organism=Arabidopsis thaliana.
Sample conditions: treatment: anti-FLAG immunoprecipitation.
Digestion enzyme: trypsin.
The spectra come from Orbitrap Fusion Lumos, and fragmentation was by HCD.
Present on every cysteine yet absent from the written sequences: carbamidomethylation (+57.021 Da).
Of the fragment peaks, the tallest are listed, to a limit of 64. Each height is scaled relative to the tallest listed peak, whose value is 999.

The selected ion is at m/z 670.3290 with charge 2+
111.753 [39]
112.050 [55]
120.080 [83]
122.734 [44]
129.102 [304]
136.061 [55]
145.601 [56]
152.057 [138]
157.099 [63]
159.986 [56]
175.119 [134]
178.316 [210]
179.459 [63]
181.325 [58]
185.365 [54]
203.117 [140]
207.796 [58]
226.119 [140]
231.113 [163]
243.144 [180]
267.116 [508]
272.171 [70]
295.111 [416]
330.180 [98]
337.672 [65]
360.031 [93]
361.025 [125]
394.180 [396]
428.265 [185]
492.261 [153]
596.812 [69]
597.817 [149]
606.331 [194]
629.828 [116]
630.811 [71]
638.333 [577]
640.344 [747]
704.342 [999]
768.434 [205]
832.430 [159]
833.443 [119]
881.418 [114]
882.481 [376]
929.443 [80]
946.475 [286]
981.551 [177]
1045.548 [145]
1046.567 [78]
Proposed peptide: M[Oxidation]FVNKPDGM[Oxidation]IR [99%]
Modifications: oxidation on M1 and oxidation on M9 | Formula: C57H94N16O17S2 | Precursor mass error: +0.8 ppm | Matched intensity: 67% | Bond coverage: 7 of 10 | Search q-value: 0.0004 | Observed mass: 1338.643 Da | Order not shown by the fragments: P6-D7, G8-I10
Ion assignments: 175.119 is y1+ +R | 492.261 is y4+ +GM[Oxidation]I | 704.342 is y6+ +PD | 832.430 is y7+ +K | 946.475 is y8+ +N | 1045.548 is y9+ +V | 596.812 is y10++ +F | 295.111 is b2+ +M[Oxidation]F | 394.180 is b3+ +V | 428.265 is y4-CH4SO+ | 640.344 is y6-CH4SO+ | 768.434 is y7-CH4SO+ | 882.481 is y8-CH4SO+ | 929.443 is y8-NH3+ | 981.551 is y9-CH4SO+ | 231.113 is b2-CH4SO+ | 330.180 is b3-CH4SO+ | 267.116 is a2+ | 638.333 is parent-CH4SO++ | 120.080 is immonium F